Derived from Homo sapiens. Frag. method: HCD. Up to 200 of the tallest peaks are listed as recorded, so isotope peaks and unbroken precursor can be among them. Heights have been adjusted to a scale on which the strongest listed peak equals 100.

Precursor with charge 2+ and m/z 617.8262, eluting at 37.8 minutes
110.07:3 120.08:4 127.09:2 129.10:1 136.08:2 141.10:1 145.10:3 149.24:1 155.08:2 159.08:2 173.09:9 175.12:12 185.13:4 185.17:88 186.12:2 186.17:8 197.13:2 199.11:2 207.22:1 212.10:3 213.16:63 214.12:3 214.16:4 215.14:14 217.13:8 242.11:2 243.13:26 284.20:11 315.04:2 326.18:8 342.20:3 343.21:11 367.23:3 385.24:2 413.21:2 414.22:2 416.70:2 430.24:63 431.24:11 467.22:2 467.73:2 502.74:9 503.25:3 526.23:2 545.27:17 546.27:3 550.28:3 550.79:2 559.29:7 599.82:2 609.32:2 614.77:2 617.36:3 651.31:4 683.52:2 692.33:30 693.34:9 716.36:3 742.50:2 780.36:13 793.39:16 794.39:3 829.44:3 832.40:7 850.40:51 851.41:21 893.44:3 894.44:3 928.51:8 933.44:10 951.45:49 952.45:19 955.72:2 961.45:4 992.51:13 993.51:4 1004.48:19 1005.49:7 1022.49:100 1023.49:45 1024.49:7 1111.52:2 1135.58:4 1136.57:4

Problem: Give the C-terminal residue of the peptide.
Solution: R = arginine.

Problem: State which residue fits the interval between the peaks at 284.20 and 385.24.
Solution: Spacing 101.04 -> threonine (T), residue mass 101.05.

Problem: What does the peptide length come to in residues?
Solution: Peptide length = 12 residues.

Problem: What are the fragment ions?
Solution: 175.12 y1; 343.21 y3; 430.24 y4; 545.27 y5; 692.33 y6; 793.39 y7; 850.40 y8; 951.45 y9; 1022.49 y10; 1135.58 y11; 213.16 b2; 284.20 b3; 385.24 b4; 326.18 y3-NH3; 413.21 y4-NH3; 832.40 y8-H2O; 416.70 y8-H2O++; 933.44 y9-H2O; 467.22 y9-H2O++; 1004.48 y10-H2O; 502.74 y10-H2O++; 559.29 y11-H2O++; 367.23 b4-H2O; 185.17 a2; 609.32 precursor-NH3++; 145.10 int AT-CO; 155.08 int AT-H2O; 159.08 int TG; 173.09 int AT; 185.13 int LA; 120.08 Imm-F; 186.17 a2 iso1; 214.16 b2 iso1; 431.24 y4 iso1; 467.73 y9-H2O++ iso1; 503.25 y10-H2O++ iso1; 546.27 y5 iso1; 693.34 y6 iso1; 794.39 y7 iso1; 851.41 y8 iso1; 952.45 y9 iso1; 1005.49 y10-H2O iso1; 1023.49 y10 iso1

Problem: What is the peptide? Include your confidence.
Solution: VLATGTFDSPAR
Probability: 99%
Not ruled out: none in contention

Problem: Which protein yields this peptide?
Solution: Oxidative stress-induced growth inhibitor 1 (OSGIN1, Q9UJX0), residues 243 to 254.

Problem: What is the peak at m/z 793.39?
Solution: Peak at m/z 793.39, assigned y7: the last 7 residues (TFDSPAR), charge 1+.